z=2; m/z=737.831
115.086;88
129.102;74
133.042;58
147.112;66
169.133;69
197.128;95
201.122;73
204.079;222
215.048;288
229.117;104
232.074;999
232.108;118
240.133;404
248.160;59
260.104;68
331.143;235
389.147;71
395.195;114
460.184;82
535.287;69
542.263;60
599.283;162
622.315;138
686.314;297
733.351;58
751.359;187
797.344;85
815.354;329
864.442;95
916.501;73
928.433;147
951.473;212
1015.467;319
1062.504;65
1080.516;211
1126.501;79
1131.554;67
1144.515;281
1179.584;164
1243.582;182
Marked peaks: y_1 +K at 147.11, y_2 +T at 248.16, y_3 +M[+15.9949] at 395.20, y_4 +F at 542.26, y_5 +G at 599.28, y_6 +S at 686.31, y_7 +E at 815.35, y_8 +I at 928.43, y_9 +S at 1015.47, y_10 +E at 1144.52, y_11 +V at 1243.58, b_2 +AC[+57.0215] at 232.07, b_3 +V at 331.14, b_4 +E at 460.18, y_1-H2O at 129.10, y_5-CH4SO at 535.29, y_6-CH4SO at 622.32, y_7-CH4SO at 751.36, y_7-H2O at 797.34, y_8-CH4SO at 864.44, y_9-CH4SO at 951.47, y_10-CH4SO at 1080.52, y_10-H2O at 1126.50, y_11-CH4SO at 1179.58, a_2 at 204.08, int. SI at 201.12, int. VE at 229.12, int. C[+57.0215]V-CO at 232.11, int. C[+57.0215]V at 260.10, int. C[+57.0215]VE at 389.15, imm. C(cam) at 133.04
First choice: AC[+57.0215]VESIESGFM[+15.9949]TK (prob. 99%)
Formula: C61H99N15O23S2
Calculated monoisotopic mass: 1473.6480 Da
Explained intensity: 82%
Bonds covered: 11 of 12
Protein match: Isocitrate dehydrogenase [NADP], mitochondrial (idhM, Q75JR2)
Residues: 382-394
Taxon: Dictyostelium discoideum
Observed mass: 1473.647 Da
Residues the ladder does not order: A1-C2

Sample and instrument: The study's record names Dictyostelium discoideum and Salmonella enterica subsp. enterica serovar Typhimurium str. 14028S. Sample details: fraction: gel slice 6. For digestion, trypsin was used. Spectra were recorded on Q Exactive using HCD fragmentation.